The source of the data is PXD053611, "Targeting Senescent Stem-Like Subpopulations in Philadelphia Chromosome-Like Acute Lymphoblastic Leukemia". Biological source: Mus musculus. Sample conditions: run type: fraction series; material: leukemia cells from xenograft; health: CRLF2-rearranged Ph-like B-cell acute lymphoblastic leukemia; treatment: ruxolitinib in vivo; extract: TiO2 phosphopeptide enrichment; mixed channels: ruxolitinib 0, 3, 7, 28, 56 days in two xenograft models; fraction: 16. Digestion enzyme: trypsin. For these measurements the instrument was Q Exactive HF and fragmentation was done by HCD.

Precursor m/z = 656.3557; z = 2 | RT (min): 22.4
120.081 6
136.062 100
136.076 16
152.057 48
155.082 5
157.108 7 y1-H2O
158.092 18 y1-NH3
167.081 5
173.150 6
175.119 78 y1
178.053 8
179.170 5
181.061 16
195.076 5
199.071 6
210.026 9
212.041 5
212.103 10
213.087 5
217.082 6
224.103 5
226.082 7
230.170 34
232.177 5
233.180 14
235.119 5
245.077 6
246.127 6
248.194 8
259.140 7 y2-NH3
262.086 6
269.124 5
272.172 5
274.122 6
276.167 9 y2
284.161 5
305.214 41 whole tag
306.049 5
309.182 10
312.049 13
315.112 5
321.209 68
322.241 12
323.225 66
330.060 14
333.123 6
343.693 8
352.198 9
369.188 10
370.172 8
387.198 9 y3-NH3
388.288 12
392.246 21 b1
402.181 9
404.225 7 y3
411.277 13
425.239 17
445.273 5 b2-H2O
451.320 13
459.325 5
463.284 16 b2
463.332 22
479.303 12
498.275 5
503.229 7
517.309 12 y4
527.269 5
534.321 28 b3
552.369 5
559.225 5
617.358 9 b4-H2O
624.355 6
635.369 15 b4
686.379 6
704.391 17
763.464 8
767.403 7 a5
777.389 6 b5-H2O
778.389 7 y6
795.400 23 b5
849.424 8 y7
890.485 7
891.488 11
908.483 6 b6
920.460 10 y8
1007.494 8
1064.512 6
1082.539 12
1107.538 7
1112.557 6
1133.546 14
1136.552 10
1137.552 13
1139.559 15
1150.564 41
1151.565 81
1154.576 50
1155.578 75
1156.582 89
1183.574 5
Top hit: (+304.21)-SAATC(+57.02)LQTR [almost certain, 99%]
Molecular formula: C47[13C]7H95N15[15N]2O18S
Intensity explained: 22%
Cleavages seen: 8 of 8
Organism: Mus musculus
Precursor neutral mass: 1310.697 Da